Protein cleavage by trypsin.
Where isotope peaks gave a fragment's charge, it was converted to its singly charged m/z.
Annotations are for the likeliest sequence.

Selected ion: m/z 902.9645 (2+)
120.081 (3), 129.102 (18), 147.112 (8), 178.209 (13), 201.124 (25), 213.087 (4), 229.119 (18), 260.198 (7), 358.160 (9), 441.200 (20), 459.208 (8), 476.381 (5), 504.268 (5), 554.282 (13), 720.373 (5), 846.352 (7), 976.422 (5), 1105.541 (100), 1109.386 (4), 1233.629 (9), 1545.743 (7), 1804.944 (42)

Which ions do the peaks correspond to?
y1 +K (147.11), y2 +L (260.20), y4 +EN[Deamidated] (504.27), y9 (1105.54), y10 +K (1233.63), b2 +DL (229.12), b3 +E (358.16), b4 +T (459.21), b13 (1545.74), y1-H2O (129.10), b4-H2O (441.20), b5-H2O (554.28), a2 (201.12), immonium F (120.08)

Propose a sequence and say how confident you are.
1. DLETLKPLEDFEN[Deamidated]LK, 0.98

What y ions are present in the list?
y1, y2, y4, y9 and y10.

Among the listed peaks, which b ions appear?
b2, b3, b4 and b13.

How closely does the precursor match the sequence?
From the calculated m/z, 902.9644, an error of +0.1 ppm follows.